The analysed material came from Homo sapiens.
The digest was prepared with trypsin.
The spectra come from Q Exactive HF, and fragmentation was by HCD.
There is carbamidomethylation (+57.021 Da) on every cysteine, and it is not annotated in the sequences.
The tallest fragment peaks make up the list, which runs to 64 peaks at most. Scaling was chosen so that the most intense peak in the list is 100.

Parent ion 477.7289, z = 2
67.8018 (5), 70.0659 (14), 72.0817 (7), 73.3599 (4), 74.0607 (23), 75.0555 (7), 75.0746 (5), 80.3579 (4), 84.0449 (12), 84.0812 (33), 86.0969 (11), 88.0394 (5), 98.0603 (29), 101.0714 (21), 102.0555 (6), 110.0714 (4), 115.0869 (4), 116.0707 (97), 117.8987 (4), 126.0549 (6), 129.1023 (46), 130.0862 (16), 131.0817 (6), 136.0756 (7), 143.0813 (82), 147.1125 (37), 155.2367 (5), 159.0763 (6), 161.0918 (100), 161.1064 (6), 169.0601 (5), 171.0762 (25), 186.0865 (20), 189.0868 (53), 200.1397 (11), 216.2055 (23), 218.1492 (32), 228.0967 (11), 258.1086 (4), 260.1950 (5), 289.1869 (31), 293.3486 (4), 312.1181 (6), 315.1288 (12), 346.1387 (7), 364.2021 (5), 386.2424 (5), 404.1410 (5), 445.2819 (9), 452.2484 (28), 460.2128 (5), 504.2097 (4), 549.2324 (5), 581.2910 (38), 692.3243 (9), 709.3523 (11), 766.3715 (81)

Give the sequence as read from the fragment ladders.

Precursor record: m/z 477.7289 | charge 2+ | neutral mass 953.443 Da.

y ladder from the C-terminus, baseline water + proton = 19.018:
y1 147.1125: +128.0947 = K
y2 218.1492: +71.0367 = A
y3 289.1869: +71.0377 = A
y4 452.2484: +163.0615 = Y
y5 581.2910: +129.0426 = E
y6 709.3523: +128.0613 = Q
y7 766.3715: +57.0192 = G
Remaining mass between the last y ion and MH+: 188.08 = a gap consistent with G + M, or S + T

These steps get as far as <gap 188.08>GQEYAAK, leaving the gaps open.

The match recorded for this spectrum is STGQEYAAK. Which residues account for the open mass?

- ST: calculated 188.080, observed 188.08
Peptide mass: 953.445 Da (calculated).

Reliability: firm
Peak annotations:
m/z 161.0918: a2
m/z 143.0813: int AA
m/z 766.3715: y7
m/z 189.0868: b2
m/z 129.1023: y1-H2O
m/z 581.2910: y5
m/z 147.1125: y1
m/z 84.0812: imm. K-NH3
m/z 218.1492: y2
m/z 289.1869: y3
m/z 452.2484: y4
m/z 171.0762: b2-H2O
m/z 74.0607: imm. T
m/z 101.0714: imm. Q
m/z 186.0865: int GQ
m/z 130.0862: y1-NH3
m/z 315.1288: int GQE
m/z 84.0449: imm. E-H2O
m/z 228.0967: b3-H2O
m/z 709.3523: y6
m/z 200.1397: y2-H2O
m/z 692.3243: y6-NH3
m/z 136.0756: imm. Y
m/z 131.0817: int TG-CO
m/z 159.0763: int TG
m/z 102.0555: imm. E
m/z 258.1086: int QE
m/z 115.0869: int AA-CO